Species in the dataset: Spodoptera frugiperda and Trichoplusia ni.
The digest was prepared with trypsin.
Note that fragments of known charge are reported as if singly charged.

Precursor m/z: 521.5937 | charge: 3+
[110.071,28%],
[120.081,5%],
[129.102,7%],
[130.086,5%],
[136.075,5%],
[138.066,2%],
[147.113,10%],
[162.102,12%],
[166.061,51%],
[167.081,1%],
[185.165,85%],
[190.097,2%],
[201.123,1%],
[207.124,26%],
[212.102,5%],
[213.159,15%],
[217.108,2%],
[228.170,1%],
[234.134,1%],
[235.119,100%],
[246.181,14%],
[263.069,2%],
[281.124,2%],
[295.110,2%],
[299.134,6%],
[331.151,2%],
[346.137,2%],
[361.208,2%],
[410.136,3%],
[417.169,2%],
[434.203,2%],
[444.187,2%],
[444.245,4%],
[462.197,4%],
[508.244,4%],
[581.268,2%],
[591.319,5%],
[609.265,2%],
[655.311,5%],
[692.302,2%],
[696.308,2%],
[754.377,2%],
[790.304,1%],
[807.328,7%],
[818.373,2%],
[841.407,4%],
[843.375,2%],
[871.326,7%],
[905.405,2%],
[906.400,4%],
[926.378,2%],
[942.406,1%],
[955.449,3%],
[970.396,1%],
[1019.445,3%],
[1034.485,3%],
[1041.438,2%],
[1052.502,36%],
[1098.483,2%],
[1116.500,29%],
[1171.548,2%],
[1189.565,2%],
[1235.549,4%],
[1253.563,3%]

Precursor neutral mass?
From (m/z − 1.00728) × 3 we get 1561.759 Da.

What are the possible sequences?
{"LVPHPNSYFM(+15.99)DVK": "99%"}

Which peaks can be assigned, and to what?
a2 = 185.165; y9-CH4SO = 1052.502; y9 = 1116.500; imm H = 110.071; b2 = 213.159; y2 = 246.181; y1 = 147.113; y1-H2O = 129.102; int(PNS) = 299.134; imm F = 120.081; imm Y = 136.075; y1-NH3 = 130.086; y5 = 655.311; y4-CH4SO = 444.245; y7-CH4SO = 841.407; y4 = 508.244; int(PNSY) = 462.197; y10-H2O = 1235.549; y8 = 1019.445; int(FM(+15.99)D) = 410.136; y8-CH4SO = 955.449; y10 = 1253.563; int(PNSYF) = 609.265; y9-H2O = 1098.483; y3 = 361.208; y7 = 905.405; int(PNS-H2O) = 281.124; y6-CH4SO = 754.377; y10-CH4SO = 1189.565; int(PHPNSY) = 696.308; y6 = 818.373; y2-H2O = 228.170

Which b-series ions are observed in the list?
b2.